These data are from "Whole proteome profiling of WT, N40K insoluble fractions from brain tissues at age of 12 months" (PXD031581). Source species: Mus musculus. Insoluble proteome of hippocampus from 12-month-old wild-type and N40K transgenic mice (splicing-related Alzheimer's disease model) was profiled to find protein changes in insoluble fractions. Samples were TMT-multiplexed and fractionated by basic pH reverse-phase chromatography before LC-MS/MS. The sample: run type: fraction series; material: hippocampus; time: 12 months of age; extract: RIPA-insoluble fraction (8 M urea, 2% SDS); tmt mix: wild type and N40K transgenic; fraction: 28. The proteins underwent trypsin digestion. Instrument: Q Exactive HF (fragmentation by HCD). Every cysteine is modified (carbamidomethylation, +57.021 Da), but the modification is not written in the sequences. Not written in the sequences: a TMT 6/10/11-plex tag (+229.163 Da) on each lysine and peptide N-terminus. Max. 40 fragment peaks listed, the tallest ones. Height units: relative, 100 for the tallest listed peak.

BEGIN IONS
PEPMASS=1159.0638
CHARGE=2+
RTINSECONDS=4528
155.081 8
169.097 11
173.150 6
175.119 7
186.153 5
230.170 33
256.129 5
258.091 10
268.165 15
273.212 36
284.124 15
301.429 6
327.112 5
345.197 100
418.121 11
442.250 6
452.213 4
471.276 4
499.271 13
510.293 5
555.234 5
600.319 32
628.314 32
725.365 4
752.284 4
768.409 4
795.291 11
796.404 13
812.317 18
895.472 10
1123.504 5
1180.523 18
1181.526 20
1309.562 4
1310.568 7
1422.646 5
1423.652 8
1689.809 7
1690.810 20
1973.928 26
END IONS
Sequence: DPGEPAVLEGPTLPCCYGR [99%]
PTMs: only the fixed ones
Calculated mass: 2316.1081 Da
Mass error: +2.1 ppm
Explained intensity: 81%
Cleavages seen: 13 of 18
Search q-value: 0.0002
Assignments:
- 155.081: int PG
- 169.097: int PA
- 175.119: y_1
- 230.170: intact tag
- 256.129: int GPT
- 258.091: int PC
- 268.165: int PAV
- 284.124: int PGE
- 345.197: b_1
- 418.121: int PCC
- 442.250: b_2
- 452.213: int PGEPA
- 471.276: a_3
- 499.271: b_3
- 510.293: int PAVLE
- 555.234: y_4
- 600.319: a_4
- 628.314: b_4
- 725.365: b_5
- 768.409: a_6
- 795.291: y_6-17
- 796.404: b_6
- 812.317: y_6
- 895.472: b_7
- 1123.504: y_9
- 1180.523: y_10
- 1181.526: y_10 M+1
- 1309.562: y_11
- 1310.568: y_11 M+1
- 1422.646: y_12
- 1423.652: y_12 M+1
- 1689.809: y_15